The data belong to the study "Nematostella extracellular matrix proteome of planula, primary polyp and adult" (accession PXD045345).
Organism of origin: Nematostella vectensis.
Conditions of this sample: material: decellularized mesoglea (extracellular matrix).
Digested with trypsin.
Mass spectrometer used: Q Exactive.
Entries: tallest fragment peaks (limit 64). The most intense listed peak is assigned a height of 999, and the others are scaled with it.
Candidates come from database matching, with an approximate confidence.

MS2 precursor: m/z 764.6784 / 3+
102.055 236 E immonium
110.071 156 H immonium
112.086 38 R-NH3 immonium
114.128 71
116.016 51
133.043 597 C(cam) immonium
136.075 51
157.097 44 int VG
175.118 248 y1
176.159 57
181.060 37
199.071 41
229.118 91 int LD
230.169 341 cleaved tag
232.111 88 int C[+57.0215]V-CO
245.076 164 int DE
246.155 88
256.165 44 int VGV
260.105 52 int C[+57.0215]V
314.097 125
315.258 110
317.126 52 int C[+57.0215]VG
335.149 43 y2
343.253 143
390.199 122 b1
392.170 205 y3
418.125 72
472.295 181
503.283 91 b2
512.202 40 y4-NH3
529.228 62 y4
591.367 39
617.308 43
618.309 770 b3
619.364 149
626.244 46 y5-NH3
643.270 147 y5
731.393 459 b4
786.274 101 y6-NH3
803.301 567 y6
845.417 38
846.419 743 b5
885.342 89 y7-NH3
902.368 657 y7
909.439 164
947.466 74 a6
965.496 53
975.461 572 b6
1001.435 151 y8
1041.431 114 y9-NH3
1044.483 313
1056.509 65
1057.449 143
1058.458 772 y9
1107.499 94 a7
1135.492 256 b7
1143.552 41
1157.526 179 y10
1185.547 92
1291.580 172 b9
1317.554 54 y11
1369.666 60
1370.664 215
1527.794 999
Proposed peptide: [+229.1629]-C[+57.0215]LDIDEC[+57.0215]VGVVC[+57.0215]NHGC[+57.0215]R
Probability correct: 0.99
Molecular formula: C88[13C]4H151N28[15N]O31S4; Theoretical neutral mass: 2291.0118 Da; Mass error: +0.7 ppm; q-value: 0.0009; From protein: EGF-like domain-containing protein (NEMVEDRAFT_v1g216821, A7SSL3); Precursor neutral mass: 2291.013 Da